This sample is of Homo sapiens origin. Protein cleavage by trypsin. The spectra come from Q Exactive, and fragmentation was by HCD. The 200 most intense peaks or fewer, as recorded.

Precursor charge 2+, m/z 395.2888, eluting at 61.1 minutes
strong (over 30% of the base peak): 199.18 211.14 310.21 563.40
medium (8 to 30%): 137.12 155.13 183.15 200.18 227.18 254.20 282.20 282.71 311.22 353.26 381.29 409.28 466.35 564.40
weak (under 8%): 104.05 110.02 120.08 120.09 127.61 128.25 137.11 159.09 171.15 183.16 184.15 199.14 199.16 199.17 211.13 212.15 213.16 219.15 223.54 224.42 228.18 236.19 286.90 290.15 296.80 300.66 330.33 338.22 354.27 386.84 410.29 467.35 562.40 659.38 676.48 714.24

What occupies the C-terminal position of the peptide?
Lysine (K).

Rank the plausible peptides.
IIPLVVK(+8) (prob. 98%)

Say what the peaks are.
{"137.12": "y1-H2O", "155.13": "y1", "171.15": "int(VV-CO)", "183.15": "int(IP-CO)", "184.15": "int(IP-CO) M+1", "199.14": "int(VV)", "199.18": "a2", "200.18": "a2 M+1", "211.14": "int(IP)", "212.15": "int(IP) M+1", "213.16": "int(LV)", "227.18": "b2", "228.18": "b2 M+1", "236.19": "y2-H2O", "254.20": "y2", "282.20": "y5++", "282.71": "y5++ M+1", "310.21": "int(PLV)", "311.22": "int(PLV) M+1", "353.26": "y3", "354.27": "y3 M+1", "409.28": "int(PLVV)", "410.29": "int(PLVV) M+1", "466.35": "y4", "467.35": "y4 M+1", "563.40": "y5", "564.40": "y5 M+1", "676.48": "y6"}

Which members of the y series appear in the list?
y1, y2, y3, y4, y5 and y6.

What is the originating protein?
Cullin-associated NEDD8-dissociated protein 1 (CAND1, Q86VP6), residues 256 to 262 (not unique: other genes encoding it, 2).

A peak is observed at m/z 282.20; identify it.
Peak at m/z 282.20, assigned y5++: the last 5 residues (PLVVK), charge 2+.